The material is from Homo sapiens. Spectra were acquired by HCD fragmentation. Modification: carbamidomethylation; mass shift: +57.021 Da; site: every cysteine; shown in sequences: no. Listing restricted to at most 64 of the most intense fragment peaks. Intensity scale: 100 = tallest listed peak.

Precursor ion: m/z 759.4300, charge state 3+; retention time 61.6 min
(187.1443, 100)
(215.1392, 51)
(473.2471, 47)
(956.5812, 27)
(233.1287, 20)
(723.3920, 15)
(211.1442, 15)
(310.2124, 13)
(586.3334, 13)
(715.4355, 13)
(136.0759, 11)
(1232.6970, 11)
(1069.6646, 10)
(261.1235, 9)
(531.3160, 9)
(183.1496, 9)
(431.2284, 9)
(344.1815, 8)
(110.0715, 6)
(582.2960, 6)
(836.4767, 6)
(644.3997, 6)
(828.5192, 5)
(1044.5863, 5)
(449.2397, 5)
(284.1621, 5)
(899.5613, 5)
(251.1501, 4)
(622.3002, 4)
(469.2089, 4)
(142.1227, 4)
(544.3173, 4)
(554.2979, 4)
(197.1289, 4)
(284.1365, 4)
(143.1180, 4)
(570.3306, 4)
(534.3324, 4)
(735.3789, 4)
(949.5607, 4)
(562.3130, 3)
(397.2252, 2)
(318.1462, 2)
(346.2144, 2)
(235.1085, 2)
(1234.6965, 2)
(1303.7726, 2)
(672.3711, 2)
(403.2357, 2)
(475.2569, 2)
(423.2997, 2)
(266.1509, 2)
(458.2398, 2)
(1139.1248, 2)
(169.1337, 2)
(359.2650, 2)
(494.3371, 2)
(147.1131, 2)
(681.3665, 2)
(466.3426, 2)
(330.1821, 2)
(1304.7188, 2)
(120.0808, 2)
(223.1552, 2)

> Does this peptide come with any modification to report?
No, there is none to report.

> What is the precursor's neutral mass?
Neutral mass: 2275.268 Da; formula: (m/z − 1.00728) × 3.

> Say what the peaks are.
110.0715 -> immonium H | 183.1496 -> a2 | 211.1442 -> b2 | 310.2124 -> b3 | 397.2252 -> internal IPW | 423.2997 -> b4 | 466.3426 -> a5 | 473.2471 -> y5 | 494.3371 -> b5 | 562.3130 -> b11-H2O(2+) | 586.3334 -> y6 | 723.3920 -> y7 | 836.4767 -> y8 | 949.5607 -> y9 | 1044.5863 -> b10 | 1232.6970 -> y11

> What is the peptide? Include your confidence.
PLVIAGEHNIPWLLHLPGSGR, confident